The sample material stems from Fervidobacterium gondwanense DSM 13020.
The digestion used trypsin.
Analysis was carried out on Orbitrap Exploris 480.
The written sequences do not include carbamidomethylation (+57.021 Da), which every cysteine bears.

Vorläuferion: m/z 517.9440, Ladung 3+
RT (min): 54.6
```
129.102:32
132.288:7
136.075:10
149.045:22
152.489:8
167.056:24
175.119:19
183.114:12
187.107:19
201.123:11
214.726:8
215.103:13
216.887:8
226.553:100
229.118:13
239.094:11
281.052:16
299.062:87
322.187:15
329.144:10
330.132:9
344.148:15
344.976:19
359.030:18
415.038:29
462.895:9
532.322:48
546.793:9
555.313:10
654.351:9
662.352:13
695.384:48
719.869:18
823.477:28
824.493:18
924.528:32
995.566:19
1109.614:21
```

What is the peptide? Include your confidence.
LDDVNATKYPIFR (prob. 0.99)

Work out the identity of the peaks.
- y1, 175.119
- y2, 322.187
- y4, 532.322
- y5, 695.384
- y6, 823.477
- y7, 924.528
- y8, 995.566
- y9, 1109.614
- y9 2+, 555.313
- y11 2+, 662.352
- y12 2+, 719.869
- b2, 229.118
- b3, 344.148
- y9-NH3 2+, 546.793
- a2, 201.123
- int(DV-CO), 187.107
- int(DV), 215.103
- int(DVN), 329.144
- immonium Y, 136.075

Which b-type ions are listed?
b2 and b3.